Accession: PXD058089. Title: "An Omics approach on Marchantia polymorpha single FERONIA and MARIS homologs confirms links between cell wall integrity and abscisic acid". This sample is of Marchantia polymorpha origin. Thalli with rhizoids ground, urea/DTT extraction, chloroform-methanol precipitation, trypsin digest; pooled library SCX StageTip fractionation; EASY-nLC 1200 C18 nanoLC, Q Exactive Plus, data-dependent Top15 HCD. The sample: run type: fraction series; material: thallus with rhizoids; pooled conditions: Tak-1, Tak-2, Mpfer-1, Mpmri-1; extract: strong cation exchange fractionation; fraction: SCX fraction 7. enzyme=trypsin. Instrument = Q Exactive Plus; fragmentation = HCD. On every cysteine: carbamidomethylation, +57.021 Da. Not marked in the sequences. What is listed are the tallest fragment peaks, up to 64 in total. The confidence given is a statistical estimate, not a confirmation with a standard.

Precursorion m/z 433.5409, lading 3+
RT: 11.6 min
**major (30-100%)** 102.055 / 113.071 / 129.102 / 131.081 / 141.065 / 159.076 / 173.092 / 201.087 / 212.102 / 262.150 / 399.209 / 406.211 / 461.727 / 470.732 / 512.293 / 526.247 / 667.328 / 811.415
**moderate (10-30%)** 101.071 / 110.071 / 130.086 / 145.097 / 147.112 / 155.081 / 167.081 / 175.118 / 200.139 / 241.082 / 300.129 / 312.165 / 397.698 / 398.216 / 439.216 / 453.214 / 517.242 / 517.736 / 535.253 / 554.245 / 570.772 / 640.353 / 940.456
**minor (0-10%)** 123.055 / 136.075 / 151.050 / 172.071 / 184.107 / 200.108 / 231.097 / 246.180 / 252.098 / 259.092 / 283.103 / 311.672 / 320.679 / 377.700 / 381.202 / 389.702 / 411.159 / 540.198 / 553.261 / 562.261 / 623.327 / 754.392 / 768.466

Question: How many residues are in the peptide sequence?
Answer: 12 residues long.

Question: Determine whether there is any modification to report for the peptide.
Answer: No reportable modification.

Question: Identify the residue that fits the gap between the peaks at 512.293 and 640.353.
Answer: The distance between the peaks is 128.060, which fits the residue mass of glutamine (Q), 128.059.

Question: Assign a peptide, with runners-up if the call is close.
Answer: GTAEEGNQLHSR (0.99)

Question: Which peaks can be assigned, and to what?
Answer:
y1	175.118
y2	262.150
y3	399.209
y3^2	200.108
y4	512.293
y5	640.353
y5^2	320.679
y6	754.392
y6^2	377.700
y7	811.415
y7^2	406.211
y8	940.456
y8^2	470.732
y9^2	535.253
y10^2	570.772
b2	159.076
y3-H2O	381.202
y5-NH3	623.327
y5-H2O^2	311.672
y5-NH3^2	312.165
y7-NH3^2	397.698
y8-H2O^2	461.727
y9-H2O^2	526.247
y10-NH3^2	562.261
b2-H2O	141.065
b3-H2O	212.102
a2	131.081
TA-CO internal	145.097
TA-H2O internal	155.081
GN internal	172.071
TA internal	173.092
AE internal	201.087
EE-CO internal	231.097
EE-H2O internal	241.082
EE internal	259.092
GNQ internal	300.129
immonium Q	101.071
immonium E	102.055
immonium H	110.071

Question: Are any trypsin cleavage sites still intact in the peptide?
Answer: None present.

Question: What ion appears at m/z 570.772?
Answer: You are looking at y10^2 at m/z 570.772, which corresponds to the last 10 residues (AEEGNQLHSR), charge 2+.